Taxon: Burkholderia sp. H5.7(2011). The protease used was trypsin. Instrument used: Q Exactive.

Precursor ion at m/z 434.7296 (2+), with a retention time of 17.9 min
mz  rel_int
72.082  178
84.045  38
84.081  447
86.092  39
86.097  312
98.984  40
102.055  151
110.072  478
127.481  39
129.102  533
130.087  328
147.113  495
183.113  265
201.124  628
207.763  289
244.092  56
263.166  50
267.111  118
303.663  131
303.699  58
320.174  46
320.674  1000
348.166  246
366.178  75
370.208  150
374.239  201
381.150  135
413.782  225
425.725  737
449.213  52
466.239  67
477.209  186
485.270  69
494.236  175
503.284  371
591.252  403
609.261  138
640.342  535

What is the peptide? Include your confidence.
EVHENIK
Match confidence: confident
Also possible: none close

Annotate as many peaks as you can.
Imm-V = 72.082; Imm-E-H2O = 84.045; Imm-K-NH3 = 84.081; Imm-L/I = 86.097; a1 = 102.055; Imm-H = 110.072; y1-H2O = 129.102; y1-NH3 = 130.087; y1 = 147.113; a2 = 201.124; internal EN = 244.092; internal HE = 267.111; y5^2+ = 320.674; b3-H2O = 348.166; b3 = 366.178; y6^2+ = 370.208; y3 = 374.239; internal HEN = 381.150; precursor-H2O^2+ = 425.725; b4-H2O = 477.209; y4-H2O = 485.270; internal HENI = 494.236; y4 = 503.284; b5-H2O = 591.252; b5 = 609.261; y5 = 640.342